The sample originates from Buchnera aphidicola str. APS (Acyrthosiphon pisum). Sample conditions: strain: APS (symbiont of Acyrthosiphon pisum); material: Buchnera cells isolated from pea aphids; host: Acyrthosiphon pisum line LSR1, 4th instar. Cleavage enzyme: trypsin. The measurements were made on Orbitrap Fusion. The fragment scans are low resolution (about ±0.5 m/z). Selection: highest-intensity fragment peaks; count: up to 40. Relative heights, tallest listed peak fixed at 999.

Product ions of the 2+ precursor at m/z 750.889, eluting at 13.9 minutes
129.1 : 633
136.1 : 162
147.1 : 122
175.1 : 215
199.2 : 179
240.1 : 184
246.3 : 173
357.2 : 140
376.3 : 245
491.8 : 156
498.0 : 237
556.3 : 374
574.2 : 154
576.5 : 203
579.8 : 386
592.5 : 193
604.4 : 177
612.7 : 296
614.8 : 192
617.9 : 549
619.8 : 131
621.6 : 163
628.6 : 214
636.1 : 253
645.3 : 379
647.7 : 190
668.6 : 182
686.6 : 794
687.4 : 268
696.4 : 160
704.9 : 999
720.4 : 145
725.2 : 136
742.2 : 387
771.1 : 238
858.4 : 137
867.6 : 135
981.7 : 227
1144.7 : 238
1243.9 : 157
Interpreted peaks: 147.1 (y1), 376.3 (y3), 592.5 (y5), 720.4 (y6), 867.6 (y7), 981.7 (y8), 1144.7 (y9), 1243.9 (y10), 357.2 (b3), 129.1 (y1-H2O), 240.1 (b2-H2O), 742.2 (prec-H2O²⁺), 136.1 (imm(Y))
Peptide: KEVYNFQSETKK
Estimated confidence: 0.99
Elemental formula: C67H105N17O22
Intensity explained: 28%
Backbone bonds with an ion: 8 of 11
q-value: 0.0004
Protein: Chaperone protein HtpG (htpG, P57555)
Residues: 6-17
Observed mass: 1499.763 Da